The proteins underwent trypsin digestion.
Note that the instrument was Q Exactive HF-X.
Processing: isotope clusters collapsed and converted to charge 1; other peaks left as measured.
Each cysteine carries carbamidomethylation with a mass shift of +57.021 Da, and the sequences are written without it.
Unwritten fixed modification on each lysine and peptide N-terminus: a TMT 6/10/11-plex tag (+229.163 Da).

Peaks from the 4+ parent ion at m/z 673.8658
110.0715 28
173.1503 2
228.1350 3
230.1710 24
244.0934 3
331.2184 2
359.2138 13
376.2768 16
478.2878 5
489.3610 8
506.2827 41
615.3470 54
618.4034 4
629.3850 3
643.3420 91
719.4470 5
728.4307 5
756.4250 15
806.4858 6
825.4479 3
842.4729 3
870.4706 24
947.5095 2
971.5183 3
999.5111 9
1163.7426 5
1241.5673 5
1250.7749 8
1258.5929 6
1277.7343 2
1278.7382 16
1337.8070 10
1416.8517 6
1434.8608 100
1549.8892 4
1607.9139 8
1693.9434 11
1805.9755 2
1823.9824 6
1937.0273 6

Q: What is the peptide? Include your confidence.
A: EFHLNESGDPSSKSTEIK
Estimated confidence: very high, 99%
Also possible: n/a

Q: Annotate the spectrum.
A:
Imm-H 110.0715
LN internal 228.1350
intact tag 230.1710
NE internal 244.0934
a1 331.2184
b1 359.2138
y1 376.2768
a2 478.2878
y2 489.3610
b2 506.2827
a3 615.3470
y3 618.4034
PSSK internal 629.3850
b3 643.3420
y4 719.4470
a4 728.4307
b4 756.4250
y5 806.4858
a5 842.4729
b5 870.4706
a6 971.5183
b6 999.5111
y6 1163.7426
b9-NH3 1241.5673
y7 1250.7749
b9 1258.5929
y8 1337.8070
y9-H2O 1416.8517
y9 1434.8608
y10 1549.8892
y12 1693.9434
y14 1937.0273

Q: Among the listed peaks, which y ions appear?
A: y1, y2, y3, y4, y5, y6, y7, y8, y9, y10, y12 and y14.

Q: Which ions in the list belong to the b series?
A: b1, b2, b3, b4, b5, b6 and b9.

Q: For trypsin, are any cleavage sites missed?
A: No cut occurred after K13, so the count is 1.